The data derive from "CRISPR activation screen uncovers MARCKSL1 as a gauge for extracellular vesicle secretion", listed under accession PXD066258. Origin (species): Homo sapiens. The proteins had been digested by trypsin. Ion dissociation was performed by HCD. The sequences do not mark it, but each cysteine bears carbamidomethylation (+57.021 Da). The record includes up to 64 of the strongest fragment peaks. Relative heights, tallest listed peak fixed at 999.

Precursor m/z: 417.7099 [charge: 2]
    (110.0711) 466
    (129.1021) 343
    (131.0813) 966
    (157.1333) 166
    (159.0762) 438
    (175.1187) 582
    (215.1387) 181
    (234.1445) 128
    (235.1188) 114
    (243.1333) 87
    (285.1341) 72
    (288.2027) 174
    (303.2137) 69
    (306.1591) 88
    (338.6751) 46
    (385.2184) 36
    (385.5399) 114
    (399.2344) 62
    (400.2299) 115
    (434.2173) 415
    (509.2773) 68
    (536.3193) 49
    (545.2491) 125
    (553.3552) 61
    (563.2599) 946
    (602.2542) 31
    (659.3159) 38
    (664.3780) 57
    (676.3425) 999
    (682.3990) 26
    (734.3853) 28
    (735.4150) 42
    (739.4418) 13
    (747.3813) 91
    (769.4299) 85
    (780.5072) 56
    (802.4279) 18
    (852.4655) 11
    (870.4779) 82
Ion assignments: a2 = 131.0813, b2 = 159.0762, y1 = 175.1187, int LE-CO = 215.1387, int LE = 243.1333, y2 = 306.1591, y5²⁺ = 338.6751, y3 = 434.2173, y4-H2O = 545.2491, y4 = 563.2599, y5-NH3 = 659.3159, y5 = 676.3425, y6 = 747.3813
Peptide: SALEQMR
P(correct): 99%
Not ruled out: nothing close
Modifications: none; Formula: C33H59N11O12S; Theoretical neutral mass: 833.4065 Da; Error: -1.5 ppm; Share of listed intensity explained: 67%; Backbone bonds with an ion: 6 of 6; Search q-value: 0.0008; Protein's organism: Homo sapiens; Measured neutral mass: 833.405 Da